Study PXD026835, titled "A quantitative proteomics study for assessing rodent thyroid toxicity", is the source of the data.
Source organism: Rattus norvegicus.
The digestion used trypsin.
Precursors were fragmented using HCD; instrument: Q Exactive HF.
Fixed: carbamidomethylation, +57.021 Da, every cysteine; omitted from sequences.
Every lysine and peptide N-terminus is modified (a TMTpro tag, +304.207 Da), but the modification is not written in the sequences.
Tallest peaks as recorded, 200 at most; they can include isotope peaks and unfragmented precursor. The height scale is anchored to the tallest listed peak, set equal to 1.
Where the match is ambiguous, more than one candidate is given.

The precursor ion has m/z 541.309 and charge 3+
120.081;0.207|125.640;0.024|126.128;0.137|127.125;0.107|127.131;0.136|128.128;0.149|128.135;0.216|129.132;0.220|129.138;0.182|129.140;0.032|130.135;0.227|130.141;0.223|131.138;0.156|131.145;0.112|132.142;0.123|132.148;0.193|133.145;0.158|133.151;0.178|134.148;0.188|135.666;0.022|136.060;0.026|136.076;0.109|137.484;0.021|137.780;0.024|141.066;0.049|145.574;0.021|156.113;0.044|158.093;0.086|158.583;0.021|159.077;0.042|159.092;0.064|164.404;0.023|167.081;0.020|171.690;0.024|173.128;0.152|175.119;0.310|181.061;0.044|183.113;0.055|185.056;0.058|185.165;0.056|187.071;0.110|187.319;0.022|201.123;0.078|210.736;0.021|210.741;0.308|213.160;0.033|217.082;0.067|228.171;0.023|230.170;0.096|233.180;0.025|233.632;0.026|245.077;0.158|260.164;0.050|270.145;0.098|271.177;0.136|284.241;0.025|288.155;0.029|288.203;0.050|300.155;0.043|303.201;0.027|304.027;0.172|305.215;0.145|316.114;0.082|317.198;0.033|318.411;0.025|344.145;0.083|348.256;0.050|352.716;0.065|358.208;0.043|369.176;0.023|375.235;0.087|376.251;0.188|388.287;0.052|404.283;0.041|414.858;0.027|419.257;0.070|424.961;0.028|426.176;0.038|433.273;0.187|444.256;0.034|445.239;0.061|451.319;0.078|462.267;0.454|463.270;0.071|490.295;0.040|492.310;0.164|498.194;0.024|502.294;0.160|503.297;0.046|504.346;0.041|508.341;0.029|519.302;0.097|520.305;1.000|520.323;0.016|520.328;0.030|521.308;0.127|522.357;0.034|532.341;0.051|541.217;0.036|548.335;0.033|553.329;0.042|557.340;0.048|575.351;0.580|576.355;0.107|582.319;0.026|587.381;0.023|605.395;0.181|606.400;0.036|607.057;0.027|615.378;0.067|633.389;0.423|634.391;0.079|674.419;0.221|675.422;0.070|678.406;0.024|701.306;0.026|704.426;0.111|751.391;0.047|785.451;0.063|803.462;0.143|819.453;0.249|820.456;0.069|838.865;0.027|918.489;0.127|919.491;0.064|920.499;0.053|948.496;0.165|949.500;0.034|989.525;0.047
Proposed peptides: {"AGSIADEVLSSIR": "almost certain, 99%"}
Modifications: only the fixed ones
Matched intensity: 79%
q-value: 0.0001
Observed mass: 1620.905 Da
Residues the ladder does not order: none
Fragment ions: 126.128 -> reporter; 127.125 -> reporter; 127.131 -> reporter; 128.128 -> reporter; 128.135 -> reporter; 129.132 -> reporter; 129.138 -> reporter; 129.140 -> reporter; 130.135 -> reporter; 130.141 -> reporter; 131.138 -> reporter; 131.145 -> reporter; 132.142 -> reporter; 132.148 -> reporter; 133.145 -> reporter; 133.151 -> reporter; 134.148 -> reporter; 158.093 -> y1-17; 159.077 -> int(AD-28); 173.128 -> int(SI-28); 175.119 -> y1; 183.113 -> int(SI-18); 185.165 -> int(VL-28); 187.071 -> int(AD); 201.123 -> int(SI); 213.160 -> int(VL); 217.082 -> int(DE-28); 245.077 -> int(DE); 270.145 -> int(LSS-18); 271.177 -> y2-17; 288.155 -> int(LSS); 288.203 -> y2; 300.155 -> int(IAD); 305.215 -> tag ion; 316.114 -> int(ADE); 344.145 -> int(DEV); 348.256 -> a1; 358.208 -> y3-17; 375.235 -> y3; 376.251 -> b1; 433.273 -> b2; 444.256 -> y4-18; 445.239 -> y4-17; 462.267 -> y4; 463.270 -> y4 13C; 492.310 -> a3; 502.294 -> b3-18; 503.297 -> b3-18 13C; 520.305 -> b3; 521.308 -> b3 13C; 557.340 -> y5-18; 575.351 -> y5; 576.355 -> y5 13C; 605.395 -> a4; 606.400 -> a4 13C; 615.378 -> b4-18; 633.389 -> b4; 634.391 -> b4 13C; 674.419 -> y6; 675.422 -> y6 13C; 704.426 -> b5; 785.451 -> y7-18; 803.462 -> y7; 819.453 -> b6; 820.456 -> b6 13C; 918.489 -> y8; 919.491 -> y8 13C; 920.499 -> a7; 948.496 -> b7; 949.500 -> b7 13C; 989.525 -> y9